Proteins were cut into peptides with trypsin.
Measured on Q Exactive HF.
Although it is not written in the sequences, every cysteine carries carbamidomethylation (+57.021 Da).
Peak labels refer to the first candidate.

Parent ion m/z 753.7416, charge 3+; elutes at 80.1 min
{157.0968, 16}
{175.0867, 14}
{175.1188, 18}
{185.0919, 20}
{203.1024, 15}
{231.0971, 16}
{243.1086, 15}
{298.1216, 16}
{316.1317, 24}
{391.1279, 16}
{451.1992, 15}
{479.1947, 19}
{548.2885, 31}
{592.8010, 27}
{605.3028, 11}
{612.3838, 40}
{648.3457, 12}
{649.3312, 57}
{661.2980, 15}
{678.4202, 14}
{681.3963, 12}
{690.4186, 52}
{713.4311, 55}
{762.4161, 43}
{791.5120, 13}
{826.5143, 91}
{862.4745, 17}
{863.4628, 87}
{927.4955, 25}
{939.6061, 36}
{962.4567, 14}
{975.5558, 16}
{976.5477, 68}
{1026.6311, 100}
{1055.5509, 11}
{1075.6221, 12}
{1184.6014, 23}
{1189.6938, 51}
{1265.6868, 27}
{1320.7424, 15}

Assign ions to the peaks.
175.12 (y1) | 548.29 (y4) | 649.33 (y5) | 762.42 (y6) | 863.46 (y7) | 976.55 (y8) | 1075.62 (y9) | 231.10 (b2) | 391.13 (b3) | 927.50 (b8) | 1055.55 (b9) | 1184.60 (b10) | 592.80 (b10++) | 203.10 (a2)

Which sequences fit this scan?
- TECIKPVVQEVLTITPFQ[Deamidated]R [fairly confident]

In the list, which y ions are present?
y1, y4, y5, y6, y7, y8 and y9.